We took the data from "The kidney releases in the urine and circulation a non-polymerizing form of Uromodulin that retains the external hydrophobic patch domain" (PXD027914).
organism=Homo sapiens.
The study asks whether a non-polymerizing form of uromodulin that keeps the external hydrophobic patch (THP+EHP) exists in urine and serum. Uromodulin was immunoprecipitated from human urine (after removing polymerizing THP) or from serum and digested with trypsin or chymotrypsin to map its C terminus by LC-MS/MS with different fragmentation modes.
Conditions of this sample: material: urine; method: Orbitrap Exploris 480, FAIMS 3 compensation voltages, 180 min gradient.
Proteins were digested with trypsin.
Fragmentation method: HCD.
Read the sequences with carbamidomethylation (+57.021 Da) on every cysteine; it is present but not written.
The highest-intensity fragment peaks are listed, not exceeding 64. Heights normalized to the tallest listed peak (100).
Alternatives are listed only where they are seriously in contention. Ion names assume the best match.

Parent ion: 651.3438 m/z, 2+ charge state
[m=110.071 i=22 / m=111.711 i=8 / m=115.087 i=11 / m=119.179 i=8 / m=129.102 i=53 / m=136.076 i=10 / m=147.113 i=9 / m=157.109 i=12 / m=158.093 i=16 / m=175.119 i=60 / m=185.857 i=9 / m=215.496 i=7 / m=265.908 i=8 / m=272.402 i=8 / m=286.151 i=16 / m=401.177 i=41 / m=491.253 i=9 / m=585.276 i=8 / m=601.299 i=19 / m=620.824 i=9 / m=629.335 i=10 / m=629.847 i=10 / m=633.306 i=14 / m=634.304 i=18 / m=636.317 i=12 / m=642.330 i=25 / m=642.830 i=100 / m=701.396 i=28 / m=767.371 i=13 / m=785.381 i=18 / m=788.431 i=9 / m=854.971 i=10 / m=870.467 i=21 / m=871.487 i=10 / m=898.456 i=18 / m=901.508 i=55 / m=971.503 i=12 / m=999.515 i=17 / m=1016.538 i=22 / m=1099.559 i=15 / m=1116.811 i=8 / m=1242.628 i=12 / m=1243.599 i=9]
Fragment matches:
mz,ion
157.11,y1-H2O
158.09,y1-NH3
175.12,y1
286.15,b2
401.18,b3
491.25,b9-H2O++
601.30,b5
642.33,p-H2O++
642.83,p-NH3++
701.40,y6
767.37,b7-H2O
785.38,b7
788.43,y7
870.47,a8
898.46,b8
901.51,y8
999.52,b9
1016.54,y9
Suggested sequence: REDLSPSITQR
Confidence: secure, 99%
Modifications: none; Formula: C53H92N18O20; Theoretical neutral mass: 1300.6735 Da; Intensity explained: 62%; Bond coverage: 8 of 10; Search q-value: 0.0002; Taxon: Homo sapiens; Termini: one end was not made by the enzyme; Order not shown by the fragments: R1-E2, P6-S7